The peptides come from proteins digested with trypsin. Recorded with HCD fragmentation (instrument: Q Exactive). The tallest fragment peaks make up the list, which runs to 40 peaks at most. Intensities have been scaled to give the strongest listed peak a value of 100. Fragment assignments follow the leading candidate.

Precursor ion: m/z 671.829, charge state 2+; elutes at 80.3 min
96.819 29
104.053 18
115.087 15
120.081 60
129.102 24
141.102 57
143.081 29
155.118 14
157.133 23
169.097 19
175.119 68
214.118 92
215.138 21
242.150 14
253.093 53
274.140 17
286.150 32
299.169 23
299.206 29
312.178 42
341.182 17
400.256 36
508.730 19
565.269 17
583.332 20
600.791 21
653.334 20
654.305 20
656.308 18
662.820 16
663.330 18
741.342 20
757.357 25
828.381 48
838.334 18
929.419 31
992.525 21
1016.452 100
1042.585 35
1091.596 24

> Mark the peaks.
mz,ion
115.087,a2
143.081,b2
175.119,y1
214.118,b3
253.093,internal-DH
312.178,y2
508.730,y8++
565.269,y9++
600.791,y10++
662.820,prec-H2O++
741.342,y5
828.381,y6
929.419,y7
1016.452,y8

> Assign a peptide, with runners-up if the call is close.
AAAISTSWQDHR
Probability correct: 0.99

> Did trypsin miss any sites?
None were missed.